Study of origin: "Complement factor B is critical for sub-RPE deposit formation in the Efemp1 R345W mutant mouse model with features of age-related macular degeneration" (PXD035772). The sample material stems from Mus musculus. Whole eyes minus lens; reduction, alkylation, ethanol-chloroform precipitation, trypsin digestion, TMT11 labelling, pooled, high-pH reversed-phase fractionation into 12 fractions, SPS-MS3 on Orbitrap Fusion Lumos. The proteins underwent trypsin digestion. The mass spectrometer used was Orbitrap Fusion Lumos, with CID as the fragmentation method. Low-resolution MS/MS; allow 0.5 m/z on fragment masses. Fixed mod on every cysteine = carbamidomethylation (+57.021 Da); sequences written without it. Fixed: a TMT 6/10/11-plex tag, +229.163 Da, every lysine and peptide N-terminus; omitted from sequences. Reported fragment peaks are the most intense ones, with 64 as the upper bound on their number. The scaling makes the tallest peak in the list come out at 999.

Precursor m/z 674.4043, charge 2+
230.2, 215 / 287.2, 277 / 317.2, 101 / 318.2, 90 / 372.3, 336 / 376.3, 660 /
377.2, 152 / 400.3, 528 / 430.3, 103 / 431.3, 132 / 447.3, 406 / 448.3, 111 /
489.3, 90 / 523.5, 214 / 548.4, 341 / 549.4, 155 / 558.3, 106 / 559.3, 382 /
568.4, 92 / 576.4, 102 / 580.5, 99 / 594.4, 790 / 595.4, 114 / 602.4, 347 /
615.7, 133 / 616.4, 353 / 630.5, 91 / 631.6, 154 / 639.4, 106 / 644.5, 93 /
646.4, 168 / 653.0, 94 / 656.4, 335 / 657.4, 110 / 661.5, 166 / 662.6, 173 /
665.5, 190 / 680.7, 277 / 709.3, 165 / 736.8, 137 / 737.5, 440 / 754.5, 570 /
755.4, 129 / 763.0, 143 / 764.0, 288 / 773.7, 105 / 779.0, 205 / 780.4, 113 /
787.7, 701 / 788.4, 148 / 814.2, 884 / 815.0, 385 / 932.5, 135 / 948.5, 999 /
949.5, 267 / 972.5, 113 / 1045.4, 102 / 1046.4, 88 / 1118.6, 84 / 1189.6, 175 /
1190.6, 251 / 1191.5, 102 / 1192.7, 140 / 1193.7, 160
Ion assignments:
y_1 376.3
y_2 523.5
y_3 594.4
y_4 709.3
y_5 780.4
y_7 948.5
b_1 287.2
b_2 400.3
b_4 568.4
b_5 639.4
b_6 754.5
b_8 972.5
y_3-H2O 576.4
a_2 372.3
precursor-H2O(2+) 665.5
y_1 isotope 377.2
y_3 isotope 595.4
b_6 isotope 755.4
y_7 isotope 949.5
First choice: GLPAADAFK 99%
Mass error: -1.7 ppm | Matched intensity: 38% | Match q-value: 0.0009 | Precursor neutral mass: 1346.794 Da | Stretches of unproven order: P3-A4